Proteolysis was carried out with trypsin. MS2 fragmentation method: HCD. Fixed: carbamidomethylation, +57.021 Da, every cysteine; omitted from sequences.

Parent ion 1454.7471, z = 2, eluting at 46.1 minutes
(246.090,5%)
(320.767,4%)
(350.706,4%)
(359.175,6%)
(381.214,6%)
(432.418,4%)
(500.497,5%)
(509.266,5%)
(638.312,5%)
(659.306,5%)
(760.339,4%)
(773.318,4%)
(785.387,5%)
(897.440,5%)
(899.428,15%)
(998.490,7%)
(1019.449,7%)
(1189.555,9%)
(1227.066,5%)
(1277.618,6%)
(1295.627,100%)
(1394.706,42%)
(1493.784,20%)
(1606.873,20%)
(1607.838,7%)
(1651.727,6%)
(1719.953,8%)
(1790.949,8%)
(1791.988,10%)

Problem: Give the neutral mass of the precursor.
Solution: 2907.480 Da, which is the difference m/z − 1.00728 multiplied by 2.

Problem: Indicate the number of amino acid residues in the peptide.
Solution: 29 residues in total.

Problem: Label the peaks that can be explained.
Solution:
1295.627  y13+
1394.706  y14+
1606.873  y16+
1493.784  y15+
899.428  y9+
1189.555  b12+
1719.953  y17+
1790.949  y18+
998.490  y10+
1019.449  b10+
359.175  b3+
1277.618  y13-H2O+
381.214  y3+
785.387  y7+
638.312  y6+
246.090  b2+
509.266  y5+

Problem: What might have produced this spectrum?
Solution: NMITGTSQADVALLVVPAEVGGFEGAFSK, 99%

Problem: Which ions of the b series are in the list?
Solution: b2, b3, b10 and b12.

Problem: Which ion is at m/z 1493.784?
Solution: That peak, m/z 1493.784, is y15+: the last 15 residues (VVPAEVGGFEGAFSK), charge 1+.

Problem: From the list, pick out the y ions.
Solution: y3, y5, y6, y7, y9, y10, y13, y14, y15, y16, y17 and y18.